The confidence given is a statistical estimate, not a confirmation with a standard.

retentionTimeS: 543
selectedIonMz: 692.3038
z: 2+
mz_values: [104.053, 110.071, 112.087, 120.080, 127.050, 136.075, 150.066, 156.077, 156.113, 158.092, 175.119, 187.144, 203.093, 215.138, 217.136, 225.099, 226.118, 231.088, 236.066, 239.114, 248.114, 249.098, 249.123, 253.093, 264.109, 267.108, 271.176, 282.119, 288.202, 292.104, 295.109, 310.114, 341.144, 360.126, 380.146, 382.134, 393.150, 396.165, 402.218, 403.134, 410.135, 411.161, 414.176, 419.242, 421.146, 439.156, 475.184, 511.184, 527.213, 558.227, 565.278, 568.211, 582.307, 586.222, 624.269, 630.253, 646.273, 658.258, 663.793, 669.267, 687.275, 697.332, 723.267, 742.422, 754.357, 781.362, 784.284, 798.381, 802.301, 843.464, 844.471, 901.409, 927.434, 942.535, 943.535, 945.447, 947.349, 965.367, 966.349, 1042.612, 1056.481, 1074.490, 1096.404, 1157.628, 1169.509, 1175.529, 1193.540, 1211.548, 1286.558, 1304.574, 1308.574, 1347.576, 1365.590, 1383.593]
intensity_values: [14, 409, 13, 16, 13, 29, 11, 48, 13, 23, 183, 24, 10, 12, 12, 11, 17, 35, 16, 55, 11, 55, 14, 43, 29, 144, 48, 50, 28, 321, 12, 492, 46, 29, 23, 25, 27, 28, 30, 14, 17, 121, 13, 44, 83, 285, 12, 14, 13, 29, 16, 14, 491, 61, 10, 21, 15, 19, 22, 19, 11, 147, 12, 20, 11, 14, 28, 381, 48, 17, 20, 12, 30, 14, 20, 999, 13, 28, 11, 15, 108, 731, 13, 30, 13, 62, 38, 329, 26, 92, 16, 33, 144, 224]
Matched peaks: y1 175.119 | y2 288.202 | y3 419.242 | y4 582.307 | y5 697.332 | y6 798.381 | y7 945.447 | y8 1074.490 | y9 1211.548 | y10(2+) 663.793 | b3 310.114 | b4 439.156 | b5 586.222 | b6 687.275 | b7 802.301 | b8 965.367 | b9 1096.404 | y1-17 158.092 | y2-17 271.176 | y3-17 402.218 | y4-17 565.278 | y7-18 927.434 | y8-18 1056.481 | y9-18 1193.540 | y10-18 1308.574 | b3-18 292.104 | b4-18 421.146 | b5-18 568.211 | b6-18 669.267 | b7-18 784.284 | b8-18 947.349 | a3 282.119 | a4 411.161 | a5 558.227 | p 1383.593 | int(DH-28) 225.099 | int(HE-28) 239.114 | int(HE-18) 249.098 | int(FT) 249.123 | int(DH) 253.093 | int(HE) 267.108 | int(YM) 295.109 | int(TDY) 380.146 | int(DHE) 382.134 | int(HEF-18) 396.165 | int(DYM) 410.135 | int(HEF) 414.176 | int(TDYM) 511.184 | int(FTDY) 527.213 | immonium M 104.053 | immonium H 110.071 | immonium R-17 112.087 | immonium F 120.080 | immonium Y 136.075
Suggested sequence: GDHEFTDYMIR
Match confidence: 0.99
Modified residues: none | Formula: C60H86N16O20S | Calculated mass: 1382.5925 Da | Error: +0.4 ppm | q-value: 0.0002 | Order not fixed by the main ion series: none

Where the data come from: Proteins were proteolysed with trypsin. Instrument | Orbitrap Fusion Lumos.